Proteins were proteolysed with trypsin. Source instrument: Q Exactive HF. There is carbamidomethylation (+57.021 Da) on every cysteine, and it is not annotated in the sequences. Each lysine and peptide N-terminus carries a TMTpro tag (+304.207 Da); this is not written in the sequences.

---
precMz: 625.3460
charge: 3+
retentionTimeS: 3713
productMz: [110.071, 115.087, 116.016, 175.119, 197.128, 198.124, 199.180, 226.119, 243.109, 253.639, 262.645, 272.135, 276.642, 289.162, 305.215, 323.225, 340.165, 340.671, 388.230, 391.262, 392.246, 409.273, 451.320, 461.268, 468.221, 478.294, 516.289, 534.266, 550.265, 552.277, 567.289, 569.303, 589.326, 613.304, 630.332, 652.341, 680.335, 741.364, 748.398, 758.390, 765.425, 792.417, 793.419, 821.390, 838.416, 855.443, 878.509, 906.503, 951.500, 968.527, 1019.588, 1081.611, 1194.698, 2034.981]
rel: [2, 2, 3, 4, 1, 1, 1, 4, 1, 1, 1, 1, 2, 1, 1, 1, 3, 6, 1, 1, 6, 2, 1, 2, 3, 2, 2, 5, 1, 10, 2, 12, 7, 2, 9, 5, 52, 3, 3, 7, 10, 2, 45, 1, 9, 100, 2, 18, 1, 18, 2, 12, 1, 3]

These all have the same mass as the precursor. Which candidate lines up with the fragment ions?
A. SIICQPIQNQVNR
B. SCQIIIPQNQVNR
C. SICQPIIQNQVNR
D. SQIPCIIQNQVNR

B; SCQIIIPQNQVNR. b and y ion matches: 9 for A, 16 for B, 9 for C and 7 for D.

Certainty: 0.99
Fragment matches:
175.12 → y1
198.12 → internal-PQ-CO
226.12 → internal-PQ
243.11 → internal-QN
272.14 → y2-NH3
289.16 → y2
305.22 → whole tag
388.23 → y3
392.25 → b1
468.22 → internal-PQNQ
516.29 → y4
534.27 → b2-H2O
552.28 → b2
567.29 → internal-PQNQV
613.30 → y5-NH3
630.33 → y5
652.34 → a3
680.34 → b3
741.36 → y6-NH3
758.39 → y6
765.43 → a4
793.42 → b4
838.42 → y7-NH3
855.44 → y7
878.51 → a5
906.50 → b5
951.50 → y8-NH3
968.53 → y8
1019.59 → b6
1081.61 → y9
1194.70 → y10